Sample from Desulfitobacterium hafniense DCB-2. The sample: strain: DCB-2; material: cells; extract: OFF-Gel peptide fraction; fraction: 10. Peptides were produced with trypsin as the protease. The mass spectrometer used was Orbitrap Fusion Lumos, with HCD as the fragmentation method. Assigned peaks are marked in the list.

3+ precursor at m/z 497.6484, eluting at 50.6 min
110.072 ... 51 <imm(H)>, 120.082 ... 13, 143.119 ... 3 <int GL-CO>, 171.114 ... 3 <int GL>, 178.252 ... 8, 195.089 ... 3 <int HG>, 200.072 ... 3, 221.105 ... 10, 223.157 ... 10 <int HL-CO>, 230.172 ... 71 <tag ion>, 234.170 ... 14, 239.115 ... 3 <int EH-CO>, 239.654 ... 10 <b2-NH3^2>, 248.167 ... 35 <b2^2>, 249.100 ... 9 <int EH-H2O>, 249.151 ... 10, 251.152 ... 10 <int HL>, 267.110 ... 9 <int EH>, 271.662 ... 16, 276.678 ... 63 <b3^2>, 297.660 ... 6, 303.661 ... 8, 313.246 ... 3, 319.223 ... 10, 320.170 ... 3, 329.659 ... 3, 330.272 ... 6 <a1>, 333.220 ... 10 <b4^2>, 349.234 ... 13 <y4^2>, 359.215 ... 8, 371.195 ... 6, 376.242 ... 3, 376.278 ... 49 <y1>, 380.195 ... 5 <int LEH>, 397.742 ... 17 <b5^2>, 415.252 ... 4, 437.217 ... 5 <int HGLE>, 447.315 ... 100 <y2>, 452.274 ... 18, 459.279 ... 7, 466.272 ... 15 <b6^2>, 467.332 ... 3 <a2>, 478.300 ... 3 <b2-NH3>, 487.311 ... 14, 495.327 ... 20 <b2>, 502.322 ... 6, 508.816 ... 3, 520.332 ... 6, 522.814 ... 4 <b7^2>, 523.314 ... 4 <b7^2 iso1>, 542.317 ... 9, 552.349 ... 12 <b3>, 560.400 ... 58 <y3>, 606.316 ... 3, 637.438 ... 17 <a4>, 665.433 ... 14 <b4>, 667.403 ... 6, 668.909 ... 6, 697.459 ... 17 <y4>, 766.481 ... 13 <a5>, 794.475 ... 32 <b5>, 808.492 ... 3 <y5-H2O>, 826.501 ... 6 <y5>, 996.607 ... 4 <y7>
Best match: [+229.1629]-KHGLEHLAK[+229.1629]
Conf.: 50%
Other possibilities: K[+229.1629]HGLEHLAK[+229.1629], 45%
Positional isomers that this scan does not fully resolve.
Protein: Methylenetetrahydrofolate reductase (Dhaf_0077, B8FY41); Location: 395-403; Neutral mass: 1489.923 Da